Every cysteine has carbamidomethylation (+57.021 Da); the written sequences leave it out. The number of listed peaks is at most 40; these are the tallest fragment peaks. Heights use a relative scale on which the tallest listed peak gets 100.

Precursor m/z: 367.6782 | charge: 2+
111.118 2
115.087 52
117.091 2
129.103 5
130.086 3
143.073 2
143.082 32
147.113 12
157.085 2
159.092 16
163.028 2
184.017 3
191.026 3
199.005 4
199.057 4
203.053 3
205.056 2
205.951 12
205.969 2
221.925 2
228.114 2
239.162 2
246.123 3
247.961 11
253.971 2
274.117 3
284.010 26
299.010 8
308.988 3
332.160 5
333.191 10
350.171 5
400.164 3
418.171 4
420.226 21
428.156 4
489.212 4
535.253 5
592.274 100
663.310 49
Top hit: AAGDSWK, probability 99%
Precursor mass error: +3.2 ppm | Cleavages seen: 6 of 6 | Protein match: ADP-ribosylhydrolase ARH1 (ADPRH, P54922) | Location: 284-290 | Order taken from the database: none
Assignments:
* 115.09 = a2
* 129.10 = y1-H2O
* 130.09 = y1-NH3
* 143.08 = b2
* 147.11 = y1
* 159.09 = immonium W
* 246.12 = SW-CO internal
* 274.12 = SW internal
* 332.16 = y6++
* 333.19 = y2
* 420.23 = y3
* 535.25 = y4
* 592.27 = y5
* 663.31 = y6

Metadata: The sample comes from Homo sapiens. Note that fragmentation was by HCD.